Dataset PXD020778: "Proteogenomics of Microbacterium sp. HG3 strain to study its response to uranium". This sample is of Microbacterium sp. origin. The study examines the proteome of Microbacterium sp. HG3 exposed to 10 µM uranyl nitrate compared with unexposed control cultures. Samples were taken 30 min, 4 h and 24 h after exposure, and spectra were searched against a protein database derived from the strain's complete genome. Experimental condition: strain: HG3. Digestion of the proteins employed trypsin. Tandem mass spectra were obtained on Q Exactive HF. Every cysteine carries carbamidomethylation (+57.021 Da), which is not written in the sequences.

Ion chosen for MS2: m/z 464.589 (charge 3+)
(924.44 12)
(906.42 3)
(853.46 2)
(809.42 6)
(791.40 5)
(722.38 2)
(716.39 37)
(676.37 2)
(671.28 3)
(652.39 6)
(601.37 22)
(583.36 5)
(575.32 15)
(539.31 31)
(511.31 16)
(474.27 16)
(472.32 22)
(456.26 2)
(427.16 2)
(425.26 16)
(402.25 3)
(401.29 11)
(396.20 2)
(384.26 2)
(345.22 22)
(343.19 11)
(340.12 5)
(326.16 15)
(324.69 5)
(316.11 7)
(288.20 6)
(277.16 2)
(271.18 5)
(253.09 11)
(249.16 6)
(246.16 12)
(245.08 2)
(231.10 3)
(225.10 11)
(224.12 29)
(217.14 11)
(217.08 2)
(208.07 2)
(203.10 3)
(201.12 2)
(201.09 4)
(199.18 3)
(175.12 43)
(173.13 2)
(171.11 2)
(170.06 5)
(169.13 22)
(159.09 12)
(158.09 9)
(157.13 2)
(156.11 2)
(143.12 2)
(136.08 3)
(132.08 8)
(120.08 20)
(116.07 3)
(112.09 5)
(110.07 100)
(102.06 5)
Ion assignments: 102.06 is E immonium, 110.07 is H immonium, 112.09 is R-NH3 immonium, 158.09 is y1-NH3, 159.09 is W immonium, 175.12 is y1, 201.09 is int EA, 217.08 is int DE-CO, 225.10 is int HD-CO, 245.08 is int DE, 253.09 is int HD, 271.18 is y2-NH3, 288.20 is y2, 316.11 is int DEA, 326.16 is b2-NH3, 343.19 is b2, 384.26 is y3-NH3, 396.20 is b6²⁺, 401.29 is y3, 472.32 is y4, 511.31 is a4, 539.31 is b4, 583.36 is y5-H2O, 601.37 is y5, 676.37 is b5, 716.39 is y6, 791.40 is b6, 853.46 is y7
Best hit: WRPVHDEALLR (prob. 99%)
PTMs: none
Explained intensity: 61%
Bonds covered: 8 of 10
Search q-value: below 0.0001
Precursor neutral mass: 1390.745 Da
Stretches of unproven order: W1-R2, P3-V4
Looks chimeric with: LMSHDSFTEVAR [z=3] - 246.16 is y2, 345.22 is y3, 474.27 is y4, 575.32 is y5, 671.28 is b6, 809.42 is y7, 924.44 is y8